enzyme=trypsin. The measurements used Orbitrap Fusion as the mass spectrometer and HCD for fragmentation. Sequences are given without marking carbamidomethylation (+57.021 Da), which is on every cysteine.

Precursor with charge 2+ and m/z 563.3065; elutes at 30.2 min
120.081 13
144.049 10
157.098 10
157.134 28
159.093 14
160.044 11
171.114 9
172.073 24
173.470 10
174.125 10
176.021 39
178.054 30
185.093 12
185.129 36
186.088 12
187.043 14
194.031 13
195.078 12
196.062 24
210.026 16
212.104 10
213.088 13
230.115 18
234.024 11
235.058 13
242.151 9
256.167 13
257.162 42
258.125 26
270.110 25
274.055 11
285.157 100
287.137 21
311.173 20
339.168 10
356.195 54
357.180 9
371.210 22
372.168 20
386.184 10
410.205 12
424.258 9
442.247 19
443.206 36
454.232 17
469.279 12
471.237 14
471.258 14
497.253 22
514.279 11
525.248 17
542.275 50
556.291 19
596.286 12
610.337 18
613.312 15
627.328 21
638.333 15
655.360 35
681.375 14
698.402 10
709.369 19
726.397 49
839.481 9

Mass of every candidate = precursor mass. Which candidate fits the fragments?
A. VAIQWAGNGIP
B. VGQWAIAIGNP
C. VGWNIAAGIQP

Best fit: B

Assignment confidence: 0.99
Annotation: 157.098 -> b2 | 159.093 -> immonium W | 212.104 -> y2-H2O | 213.088 -> y2-NH3 | 230.115 -> y2 | 242.151 -> AIG internal | 256.167 -> AIA internal | 257.162 -> a3 | 270.110 -> y3-NH3 | 285.157 -> b3 | 287.137 -> y3 | 356.195 -> AIGN internal | 371.210 -> WAI internal | 372.168 -> GQW internal | 386.184 -> QWA internal | 442.247 -> WAIA internal | 443.206 -> GQWA internal | 454.232 -> y5-NH3 | 471.237 -> b4 | 471.258 -> y5 | 514.279 -> a5 | 525.248 -> b5-NH3 | 542.275 -> b5 | 638.333 -> b6-NH3 | 655.360 -> b6 | 698.402 -> a7 | 709.369 -> b7-NH3 | 726.397 -> b7 | 839.481 -> b8